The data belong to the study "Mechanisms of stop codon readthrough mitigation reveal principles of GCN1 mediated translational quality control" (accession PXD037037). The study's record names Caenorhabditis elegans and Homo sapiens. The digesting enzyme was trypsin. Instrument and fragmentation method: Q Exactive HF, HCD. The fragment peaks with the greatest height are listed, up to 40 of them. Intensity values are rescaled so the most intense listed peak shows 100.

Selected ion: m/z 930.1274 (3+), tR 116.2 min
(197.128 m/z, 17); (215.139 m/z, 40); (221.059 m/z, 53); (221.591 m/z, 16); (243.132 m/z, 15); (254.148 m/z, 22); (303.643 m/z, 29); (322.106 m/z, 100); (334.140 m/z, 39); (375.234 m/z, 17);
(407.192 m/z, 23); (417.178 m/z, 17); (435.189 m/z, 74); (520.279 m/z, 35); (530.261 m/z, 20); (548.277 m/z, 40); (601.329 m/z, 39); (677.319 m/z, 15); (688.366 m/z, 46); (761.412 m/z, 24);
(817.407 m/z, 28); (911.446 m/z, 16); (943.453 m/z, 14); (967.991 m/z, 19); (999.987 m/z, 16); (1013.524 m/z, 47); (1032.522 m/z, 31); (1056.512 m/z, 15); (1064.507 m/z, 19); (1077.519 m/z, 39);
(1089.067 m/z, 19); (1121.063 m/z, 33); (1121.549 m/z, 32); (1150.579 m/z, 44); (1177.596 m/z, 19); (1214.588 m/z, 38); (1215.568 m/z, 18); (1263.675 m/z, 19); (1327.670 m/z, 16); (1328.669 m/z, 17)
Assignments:
int TGM(+31.99): 322.106
b4: 435.189
int GM(+31.99): 221.059
y9-CH4SO: 1013.524
y6: 688.366
y10-CH4SO: 1150.579
b5: 548.277
b2: 215.139
y5: 601.329
y9: 1077.519
y10: 1214.588
a5: 520.279
y19^2+: 1121.063
y18-CH4SO^2+: 1032.522
y7: 817.407
b3-H2O: 254.148
b5-H2O: 530.261
y11-CH4SO: 1263.675
y17-CH4SO^2+: 967.991
y18^2+: 1064.507
y20^2+: 1177.596
y3: 375.234
y11 M+1: 1328.669
b4-H2O: 417.178
b2-H2O: 197.128
y17^2+: 999.987
y11: 1327.670
int LE: 243.132
y16^2+: 943.453
Candidate: ITGM(+31.99)LLEIDNSELLHM(+15.99)LESPESLR
Confidence in the match: 90%
Elemental formula: C118H198N30O43S2
Calculated monoisotopic mass: 2787.3670 Da
Error: -2.4 ppm
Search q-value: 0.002
Neutral mass: 2787.360 Da
Stretches of unproven order: I1-T2, G3-M4, D9-L13, M16-L17, P20-E21, S22-R24